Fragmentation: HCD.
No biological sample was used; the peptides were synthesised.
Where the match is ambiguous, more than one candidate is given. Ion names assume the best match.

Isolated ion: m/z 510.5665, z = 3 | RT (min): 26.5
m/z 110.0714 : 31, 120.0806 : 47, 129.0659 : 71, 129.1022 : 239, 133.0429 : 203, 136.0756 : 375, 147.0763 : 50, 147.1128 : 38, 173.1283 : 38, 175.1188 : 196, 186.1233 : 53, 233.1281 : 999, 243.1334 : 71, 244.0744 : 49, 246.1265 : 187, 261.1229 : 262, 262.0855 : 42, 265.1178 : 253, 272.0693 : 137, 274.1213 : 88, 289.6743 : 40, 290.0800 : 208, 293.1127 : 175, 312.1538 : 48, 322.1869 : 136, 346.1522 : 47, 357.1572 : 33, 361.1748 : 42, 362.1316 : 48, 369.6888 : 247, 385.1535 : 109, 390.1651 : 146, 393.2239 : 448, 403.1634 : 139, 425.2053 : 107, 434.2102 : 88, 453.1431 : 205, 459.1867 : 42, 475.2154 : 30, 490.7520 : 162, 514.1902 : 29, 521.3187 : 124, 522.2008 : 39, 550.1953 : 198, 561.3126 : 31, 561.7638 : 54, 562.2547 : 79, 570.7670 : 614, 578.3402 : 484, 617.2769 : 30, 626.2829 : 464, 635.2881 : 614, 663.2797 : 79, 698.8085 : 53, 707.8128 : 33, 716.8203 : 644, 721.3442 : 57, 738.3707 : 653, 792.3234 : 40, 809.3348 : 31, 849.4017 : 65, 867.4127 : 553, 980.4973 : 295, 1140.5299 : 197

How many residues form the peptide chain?
The peptide is 12 residues long.

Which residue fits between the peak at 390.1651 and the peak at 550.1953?
They sit 160.0302 apart, and that matches cysteine (C) with carbamidomethylation (residue mass 160.0306).

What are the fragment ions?
| m/z | ion |
|---|---|
| 175.1188 | y1 |
| 322.1869 | y2 |
| 393.2239 | y3 |
| 521.3187 | y4 |
| 578.3402 | y5 |
| 289.6743 | y5²⁺ |
| 738.3707 | y6 |
| 369.6888 | y6²⁺ |
| 867.4127 | y7 |
| 434.2102 | y7²⁺ |
| 980.4973 | y8 |
| 490.7520 | y8²⁺ |
| 1140.5299 | y9 |
| 570.7670 | y9²⁺ |
| 635.2881 | y10²⁺ |
| 716.8203 | y11²⁺ |
| 261.1229 | b2 |
| 390.1651 | b3 |
| 550.1953 | b4 |
| 663.2797 | b5 |
| 792.3234 | b6 |
| 561.3126 | y5-NH3 |
| 721.3442 | y6-NH3 |
| 361.1748 | y6-NH3²⁺ |
| 849.4017 | y7-H2O |
| 425.2053 | y7-H2O²⁺ |
| 561.7638 | y9-H2O²⁺ |
| 562.2547 | y9-NH3²⁺ |
| 626.2829 | y10-H2O²⁺ |
| 707.8128 | y11-H2O²⁺ |
| 233.1281 | a2 |
| 522.2008 | a4 |
| 186.1233 | internal GK |
| 243.1334 | internal LE |
| 246.1265 | internal C(+57.02)L-CO |
| 262.0855 | internal EC(+57.02)-CO |
| 265.1178 | internal YE-CO |
| 272.0693 | internal EC(+57.02)-H2O |
| 274.1213 | internal C(+57.02)L |
| 290.0800 | internal EC(+57.02) |
| 293.1127 | internal YE |
| 346.1522 | internal C(+57.02)GK |
| 385.1535 | internal EC(+57.02)L-H2O |
| 403.1634 | internal EC(+57.02)L |
| 453.1431 | internal YEC(+57.02) |
| 120.0806 | imm F |
| 133.0429 | imm C(cam) |
| 136.0756 | imm Y |

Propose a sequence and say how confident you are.
1) PYEC(+57.02)LEC(+57.02)GKAFR (0.99)

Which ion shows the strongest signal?
m/z 233.1281 = a2; the first 2 residues (PY), charge 1+, minus CO.

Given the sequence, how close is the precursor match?
Using the theoretical m/z of 510.5674, one obtains an error of -1.7 ppm.

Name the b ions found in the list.
b2, b3, b4, b5 and b6.